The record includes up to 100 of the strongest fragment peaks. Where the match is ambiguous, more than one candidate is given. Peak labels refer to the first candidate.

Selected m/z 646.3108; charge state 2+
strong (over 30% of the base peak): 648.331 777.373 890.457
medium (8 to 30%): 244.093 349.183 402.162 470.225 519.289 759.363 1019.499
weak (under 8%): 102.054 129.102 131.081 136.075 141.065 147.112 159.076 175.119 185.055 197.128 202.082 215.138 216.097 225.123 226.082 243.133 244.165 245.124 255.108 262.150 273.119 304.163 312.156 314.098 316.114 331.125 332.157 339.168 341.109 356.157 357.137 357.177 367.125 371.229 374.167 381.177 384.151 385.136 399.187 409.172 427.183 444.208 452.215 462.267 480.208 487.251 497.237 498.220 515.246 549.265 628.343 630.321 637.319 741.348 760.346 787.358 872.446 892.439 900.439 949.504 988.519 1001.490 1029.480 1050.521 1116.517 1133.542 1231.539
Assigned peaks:
mz,ion
102.05,imm E
131.08,a2
141.07,b2-H2O
159.08,b2
175.12,y1
202.08,int. SN
215.14,int. EI-CO
216.10,int. NE-CO
225.12,int. EI-H2O
226.08,int. NE-H2O
243.13,int. EI
244.09,int. NE
245.12,a3
255.11,b3-H2O
262.15,y2
273.12,b3
316.11,int. EEG
331.13,int. SNE
332.16,y3-NH3
339.17,int. NEI-H2O
349.18,y3
357.18,int. NEI
374.17,a4
384.15,b4-H2O
385.14,b4-NH3
402.16,b4
444.21,int. SNEI
462.27,y4
487.25,a5
497.24,b5-H2O
498.22,b5-NH3
515.25,b5
519.29,y5
630.32,y6-H2O
648.33,y6
759.36,y7-H2O
760.35,y7-NH3
777.37,y7
872.45,y8-H2O
890.46,y8
1001.49,y9-H2O
1019.50,y9
1116.52,y10-NH3
1133.54,y10
Top hit: ASNEIEEGLSSR (0.99)
PTMs: none
Calculated mass: 1290.6052 Da
Precursor mass error: +1.4 ppm
Matched intensity: 85%
Cleavages seen: 10 of 11
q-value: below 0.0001
Precursor neutral mass: 1290.607 Da
Residues whose order the peaks leave open: A1-S2

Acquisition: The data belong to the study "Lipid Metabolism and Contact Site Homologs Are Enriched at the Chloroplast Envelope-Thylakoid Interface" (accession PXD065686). The sample originates from Lathyrus oleraceus. Sample conditions: material: chloroplast membrane fraction; extract: sucrose gradient membrane fraction, in-gel tryptic digest. The proteins had been digested by trypsin. The instrument used was Orbitrap Eclipse.